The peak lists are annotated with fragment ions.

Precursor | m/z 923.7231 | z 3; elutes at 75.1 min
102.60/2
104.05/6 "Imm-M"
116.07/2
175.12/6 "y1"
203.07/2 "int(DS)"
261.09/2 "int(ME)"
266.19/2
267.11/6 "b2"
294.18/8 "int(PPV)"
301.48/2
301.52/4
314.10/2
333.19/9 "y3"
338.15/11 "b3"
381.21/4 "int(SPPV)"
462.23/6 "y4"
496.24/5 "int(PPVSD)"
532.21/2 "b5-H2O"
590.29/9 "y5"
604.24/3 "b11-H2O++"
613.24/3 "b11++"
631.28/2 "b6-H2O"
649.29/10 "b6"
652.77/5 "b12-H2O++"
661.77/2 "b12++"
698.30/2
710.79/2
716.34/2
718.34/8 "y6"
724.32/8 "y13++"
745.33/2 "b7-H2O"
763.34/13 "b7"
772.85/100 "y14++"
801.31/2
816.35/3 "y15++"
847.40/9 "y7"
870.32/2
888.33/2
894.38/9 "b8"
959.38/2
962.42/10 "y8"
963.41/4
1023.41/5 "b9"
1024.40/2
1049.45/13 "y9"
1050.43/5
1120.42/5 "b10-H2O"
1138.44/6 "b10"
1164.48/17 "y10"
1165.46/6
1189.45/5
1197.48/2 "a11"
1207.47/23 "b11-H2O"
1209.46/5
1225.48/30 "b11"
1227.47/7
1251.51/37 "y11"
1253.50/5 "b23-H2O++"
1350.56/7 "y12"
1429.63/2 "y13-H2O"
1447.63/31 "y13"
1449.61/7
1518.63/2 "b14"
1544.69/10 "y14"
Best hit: EHAPDVNMEDSPPVSDSDEQQESAR (0.99)
PTMs: none
Formula: C110H169N33O49S
Calculated monoisotopic mass: 2768.1468 Da
Precursor mass error: +0.3 ppm
Backbone bonds with an ion: 20 of 24
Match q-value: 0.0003
Taxon: Gallus gallus
Precursor neutral mass: 2768.147 Da
Residues the ladder does not order: E1-H2, P4-V6, S23-A24

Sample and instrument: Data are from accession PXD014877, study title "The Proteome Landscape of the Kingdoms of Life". Sample conditions: organism: Gallus gallus; fraction: high-pH fraction 7. The sample was digested using trypsin. Fragmentation: HCD; instrument: Q Exactive.